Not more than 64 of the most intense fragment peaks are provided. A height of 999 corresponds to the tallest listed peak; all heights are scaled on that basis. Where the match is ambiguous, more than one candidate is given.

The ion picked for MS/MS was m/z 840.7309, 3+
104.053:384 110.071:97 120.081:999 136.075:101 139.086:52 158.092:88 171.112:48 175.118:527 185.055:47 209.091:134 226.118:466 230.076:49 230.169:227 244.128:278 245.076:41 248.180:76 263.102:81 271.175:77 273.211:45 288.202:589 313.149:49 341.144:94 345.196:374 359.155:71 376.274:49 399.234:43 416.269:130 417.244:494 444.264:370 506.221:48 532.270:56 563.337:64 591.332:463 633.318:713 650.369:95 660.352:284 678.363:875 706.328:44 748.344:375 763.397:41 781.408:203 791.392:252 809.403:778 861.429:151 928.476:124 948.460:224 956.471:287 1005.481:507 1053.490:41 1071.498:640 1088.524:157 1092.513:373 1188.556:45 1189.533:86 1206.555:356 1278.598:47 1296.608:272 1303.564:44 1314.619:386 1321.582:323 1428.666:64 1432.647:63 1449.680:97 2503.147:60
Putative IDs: {"DVFSMFDK[TMT6plex]DNSGSIDTDELR": "99%"}
Mods: a TMT 6/10/11-plex tag on K8; Molecular formula: C104[13C]4H167N26[15N]O40S; Theoretical neutral mass: 2519.1689 Da; Backbone bonds with an ion: 12 of 19; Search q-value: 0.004; Source protein: EF-hand domain-containing protein (NEMVEDRAFT_v1g247005, A7SRU9); Position in protein: 11-30; Species: Nematostella vectensis; Neutral mass: 2519.171 Da; Residues the ladder does not order: D1-K8
Peaks accounted for: 175.118 is y1 +R | 288.202 is y2 +L | 417.244 is y3 +E | 532.270 is y4 +D | 633.318 is y5 +T | 748.344 is y6 +D | 861.429 is y7 +I | 948.460 is y8 +S | 1005.481 is y9 +G | 1092.513 is y10 +S | 1206.555 is y11 +N | 1321.582 is y12 +D | 1314.619 is b9 | 1428.666 is b10 +N | 158.092 is y1-17 | 271.175 is y2-17 | 399.234 is y3-18 | 1189.533 is y11-17 | 1303.564 is y12-18 | 1071.498 is y17-17^2+ | 1296.608 is b9-18 | 706.328 is b10-17^2+ | 230.076 is DN internal | 245.076 is DE internal | 263.102 is FD internal | 104.053 is immonium M | 120.081 is immonium F | 230.169 is tag ion

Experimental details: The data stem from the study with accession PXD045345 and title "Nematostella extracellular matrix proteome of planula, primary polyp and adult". Organism of origin: Nematostella vectensis. The sample: material: decellularized mesoglea (extracellular matrix). Peptides were generated by digestion with trypsin. Measurements were performed with Q Exactive as the instrument.